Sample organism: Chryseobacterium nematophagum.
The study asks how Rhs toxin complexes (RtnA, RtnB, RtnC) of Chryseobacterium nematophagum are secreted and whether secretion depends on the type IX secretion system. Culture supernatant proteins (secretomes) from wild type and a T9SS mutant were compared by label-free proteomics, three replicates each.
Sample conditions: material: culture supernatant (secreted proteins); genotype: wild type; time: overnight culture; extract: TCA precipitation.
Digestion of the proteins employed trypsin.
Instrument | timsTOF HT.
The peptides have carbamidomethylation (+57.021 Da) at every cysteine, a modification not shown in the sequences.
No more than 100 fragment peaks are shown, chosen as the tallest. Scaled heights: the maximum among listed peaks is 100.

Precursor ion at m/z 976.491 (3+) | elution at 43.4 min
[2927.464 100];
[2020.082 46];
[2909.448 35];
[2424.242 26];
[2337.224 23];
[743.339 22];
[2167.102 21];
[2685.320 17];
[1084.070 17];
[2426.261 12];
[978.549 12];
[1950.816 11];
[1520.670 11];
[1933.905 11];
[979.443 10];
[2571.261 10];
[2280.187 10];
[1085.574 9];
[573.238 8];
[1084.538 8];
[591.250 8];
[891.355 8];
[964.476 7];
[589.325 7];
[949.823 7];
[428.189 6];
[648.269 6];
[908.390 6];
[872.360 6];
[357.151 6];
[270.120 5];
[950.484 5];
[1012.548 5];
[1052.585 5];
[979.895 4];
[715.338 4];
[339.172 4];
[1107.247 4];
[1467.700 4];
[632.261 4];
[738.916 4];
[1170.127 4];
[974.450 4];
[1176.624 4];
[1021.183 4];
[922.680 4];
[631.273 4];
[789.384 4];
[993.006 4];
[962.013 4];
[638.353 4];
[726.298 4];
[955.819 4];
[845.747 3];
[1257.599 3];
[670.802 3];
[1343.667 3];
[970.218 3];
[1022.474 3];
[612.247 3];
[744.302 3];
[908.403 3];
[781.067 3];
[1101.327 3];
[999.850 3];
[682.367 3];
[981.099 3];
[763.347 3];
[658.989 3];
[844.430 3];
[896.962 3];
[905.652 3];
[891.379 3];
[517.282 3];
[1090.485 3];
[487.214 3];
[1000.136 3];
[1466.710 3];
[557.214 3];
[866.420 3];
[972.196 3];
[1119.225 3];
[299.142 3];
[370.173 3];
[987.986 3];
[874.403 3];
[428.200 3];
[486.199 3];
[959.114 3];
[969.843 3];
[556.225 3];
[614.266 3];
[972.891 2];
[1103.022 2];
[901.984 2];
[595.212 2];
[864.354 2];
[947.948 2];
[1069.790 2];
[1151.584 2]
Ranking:
1. EINM(ox)SGIM(ox)PGNYIISVETQTQTVNKK, probability 0.90
Molecular formula: C124H207N33O44S2
Calculated monoisotopic mass: 2926.4416 Da
Intensity explained: 49%
Source protein: T9SS C-terminal target domain-containing protein (D1632_17680, A0A3M7L6A9)
Location: 251-276
Ion assignments: p 2927.464 | y18 2020.082 | y22 2424.242 | y21 2337.224 | b7-18 743.339 | y19 2167.102 | y24 2685.320 | y19^2 1084.070 | y23 2571.261 | y20 2280.187 | b5-18 573.238 | b5 591.250 | b8-17 891.355 | b6 648.269 | b8 908.390 | b3-18 339.172 | y10 1176.624 | y17^2 962.013 | y11^2 638.353 | b4-18 486.199